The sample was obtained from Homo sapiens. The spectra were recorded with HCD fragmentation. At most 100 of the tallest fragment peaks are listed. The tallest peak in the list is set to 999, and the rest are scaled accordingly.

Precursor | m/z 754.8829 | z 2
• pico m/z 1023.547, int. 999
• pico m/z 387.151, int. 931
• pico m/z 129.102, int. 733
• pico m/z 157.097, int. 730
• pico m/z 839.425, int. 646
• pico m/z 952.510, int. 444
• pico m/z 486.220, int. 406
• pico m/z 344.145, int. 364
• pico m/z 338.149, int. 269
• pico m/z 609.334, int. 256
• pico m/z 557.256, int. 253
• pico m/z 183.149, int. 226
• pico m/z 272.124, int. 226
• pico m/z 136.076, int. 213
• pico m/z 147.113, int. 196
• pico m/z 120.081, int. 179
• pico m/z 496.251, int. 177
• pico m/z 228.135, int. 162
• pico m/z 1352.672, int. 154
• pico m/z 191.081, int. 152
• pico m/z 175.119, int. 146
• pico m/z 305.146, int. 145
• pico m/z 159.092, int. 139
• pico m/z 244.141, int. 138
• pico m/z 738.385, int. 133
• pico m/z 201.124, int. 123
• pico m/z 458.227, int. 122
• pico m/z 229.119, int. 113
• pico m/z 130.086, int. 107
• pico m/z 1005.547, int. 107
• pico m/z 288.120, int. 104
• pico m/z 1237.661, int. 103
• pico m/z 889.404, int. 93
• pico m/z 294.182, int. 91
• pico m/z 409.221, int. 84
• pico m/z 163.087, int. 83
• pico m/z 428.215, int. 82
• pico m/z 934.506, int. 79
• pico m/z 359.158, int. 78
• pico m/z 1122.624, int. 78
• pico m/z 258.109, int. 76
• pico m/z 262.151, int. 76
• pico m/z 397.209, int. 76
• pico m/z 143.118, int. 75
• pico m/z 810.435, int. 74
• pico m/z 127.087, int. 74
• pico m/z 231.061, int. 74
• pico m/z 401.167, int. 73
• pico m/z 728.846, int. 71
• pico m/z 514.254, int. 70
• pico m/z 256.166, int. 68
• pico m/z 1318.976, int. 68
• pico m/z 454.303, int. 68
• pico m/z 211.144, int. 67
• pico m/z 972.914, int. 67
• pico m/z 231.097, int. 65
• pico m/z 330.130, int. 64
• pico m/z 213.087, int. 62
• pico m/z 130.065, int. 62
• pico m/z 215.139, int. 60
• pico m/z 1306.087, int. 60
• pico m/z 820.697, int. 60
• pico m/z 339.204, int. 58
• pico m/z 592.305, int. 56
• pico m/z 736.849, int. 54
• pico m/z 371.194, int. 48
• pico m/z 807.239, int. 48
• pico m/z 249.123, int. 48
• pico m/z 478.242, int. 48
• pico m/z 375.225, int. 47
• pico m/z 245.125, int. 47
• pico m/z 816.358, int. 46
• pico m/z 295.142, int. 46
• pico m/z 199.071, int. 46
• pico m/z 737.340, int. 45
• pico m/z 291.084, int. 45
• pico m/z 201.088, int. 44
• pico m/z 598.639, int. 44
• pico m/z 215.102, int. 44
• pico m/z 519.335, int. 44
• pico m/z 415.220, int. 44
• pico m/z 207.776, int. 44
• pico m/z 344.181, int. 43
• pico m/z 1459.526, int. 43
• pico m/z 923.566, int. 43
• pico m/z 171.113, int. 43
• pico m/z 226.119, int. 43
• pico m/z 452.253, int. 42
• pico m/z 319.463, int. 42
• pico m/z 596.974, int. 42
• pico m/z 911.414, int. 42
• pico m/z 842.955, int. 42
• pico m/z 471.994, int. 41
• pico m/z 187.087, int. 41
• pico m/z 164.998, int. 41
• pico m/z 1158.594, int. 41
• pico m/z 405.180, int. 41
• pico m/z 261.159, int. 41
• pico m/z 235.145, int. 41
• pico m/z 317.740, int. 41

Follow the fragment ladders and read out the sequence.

Precursor record: m/z 754.8829 | charge 2+ | neutral mass 1507.751 Da.

The y ladder begins at 19.018 (water plus a proton) and is read from the C-terminus:
y1 175.119: +156.101 = R
y2 262.151: +87.032 = S
y3 409.221: +147.070 = F
y4 496.251: +87.030 = S
y5 609.334: +113.083 = L/I
y6 738.385: +129.051 = E
y7 839.425: +101.040 = T
y8 952.510: +113.085 = L/I
y9 1023.547: +71.037 = A
y10 1122.624: +99.077 = V
y12 1352.672: +230.048 = perhaps D + D
Difference between MH+ and the last y ion: 156.09 = a mass that would fit R, or G + V

b series, read from the N-terminus, starting from a proton (1.007):
b 157.097: +156.090 = a mass that would fit R, or G + V
b 272.124: +115.027 = D
b 387.151: +115.027 = D
b 486.220: +99.069 = V
b 557.256: +71.036 = A

Together the steps give [gap 156.090]DDVALTELSFSR, with each open stretch written as its mass. Read L as L or I.

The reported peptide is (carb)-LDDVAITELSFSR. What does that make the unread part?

156.090: (carb)-L, 156.090 by calculation
Calculated mass 1507.752 Da; observed 1507.751 Da.

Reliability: 99%
Peaks accounted for:
120.08: immonium F
129.10: a1
143.12: internal VA-CO
157.10: b1
171.11: internal VA
175.12: y1
201.12: internal LS
213.09: internal TE-H2O
215.10: internal DV
215.14: internal IT
231.06: internal DD
231.10: internal TE
244.14: y2-H2O
245.13: y2-NH3
262.15: y2
272.12: b2
330.13: internal DDV
344.18: internal ITE
359.16: a3
387.15: b3
401.17: internal DDVA
409.22: y3
415.22: internal AITE
458.23: a4
478.24: y4-H2O
486.22: b4
496.25: y4
557.26: b5
592.31: y5-NH3
609.33: y5
738.39: y6
839.43: y7
934.51: y8-H2O
952.51: y8
1023.55: y9
1122.62: y10
1352.67: y12